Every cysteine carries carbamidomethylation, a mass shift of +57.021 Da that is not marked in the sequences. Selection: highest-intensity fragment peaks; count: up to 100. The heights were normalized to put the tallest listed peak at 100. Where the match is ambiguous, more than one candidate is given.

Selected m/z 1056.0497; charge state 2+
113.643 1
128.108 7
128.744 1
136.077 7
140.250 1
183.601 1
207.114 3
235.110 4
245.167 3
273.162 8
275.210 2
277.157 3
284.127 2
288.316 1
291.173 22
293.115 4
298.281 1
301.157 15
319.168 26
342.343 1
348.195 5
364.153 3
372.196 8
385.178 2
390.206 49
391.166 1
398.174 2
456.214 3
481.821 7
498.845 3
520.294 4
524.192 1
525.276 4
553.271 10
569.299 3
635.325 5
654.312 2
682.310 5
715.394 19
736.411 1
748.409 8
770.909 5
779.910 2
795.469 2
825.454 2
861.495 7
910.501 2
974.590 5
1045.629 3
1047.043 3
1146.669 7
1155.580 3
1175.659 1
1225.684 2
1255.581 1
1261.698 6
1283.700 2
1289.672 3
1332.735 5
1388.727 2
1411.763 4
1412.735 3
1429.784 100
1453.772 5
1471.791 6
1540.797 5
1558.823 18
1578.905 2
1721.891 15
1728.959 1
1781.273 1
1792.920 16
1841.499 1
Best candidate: (ac)-LYAYEPADTALLLDNMKK, 99%
Modifications: acetylation on the N-terminus
Chemical formula: C96H151N21O30S
Monoisotopic mass: 2110.0656 Da
Intensity explained: 83%
Protein match: Anterior gradient protein 2 homolog (AGR2, O95994)
Organism: Homo sapiens
Observed mass: 2110.085 Da
Residues whose order the peaks leave open: L1-Y2, N15-M16
Annotation: {"y2": 275.210, "y4": 520.294, "y5": 635.325, "y6": 748.409, "y7": 861.495, "y8": 974.590, "y9": 1045.629, "y10": 1146.669, "y11": 1261.698, "y12": 1332.735, "y13": 1429.784, "y13++": 715.394, "y14": 1558.823, "y14++": 779.910, "y15": 1721.891, "y16": 1792.920, "b2": 319.168, "b3": 390.206, "b4": 553.271, "b5": 682.310, "y13-H2O": 1411.763, "y14-H2O": 1540.797, "y14-H2O++": 770.909, "b2-H2O": 301.157, "b3-H2O": 372.196, "a1": 128.108, "a2": 291.173, "a4": 525.276, "precursor-H2O++": 1047.043, "internal YA-CO": 207.114, "internal YA": 235.110, "internal PAD": 284.127, "internal YE": 293.115, "internal AYE": 364.153, "internal PADT": 385.178, "internal YAY": 398.174, "internal PADTA": 456.214, "internal PADTAL": 569.299, "imm Y": 136.077}

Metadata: The sample derives from Homo sapiens. Protease: trypsin. Dissociation method: HCD.